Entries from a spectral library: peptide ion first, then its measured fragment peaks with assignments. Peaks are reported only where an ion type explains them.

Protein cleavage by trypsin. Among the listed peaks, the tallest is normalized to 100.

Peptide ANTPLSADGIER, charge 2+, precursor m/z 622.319
186.0869 17 b2+
280.1663 9 int PLS-H2O
298.1756 6 int PLS
417.2499 6 y3+
470.2484 6 y9-H2O++
474.2629 54 y4+
479.2595 13 y9++
572.2637 10 y5-NH3+
589.3055 19 y5+
660.3196 24 y6+
729.3588 14 y7-H2O+
747.3580 100 y7+
842.4485 9 y8-H2O+
860.4582 20 y8+
939.4828 11 y9-H2O+
1058.5491 6 y10+
Confidence: firm, 99%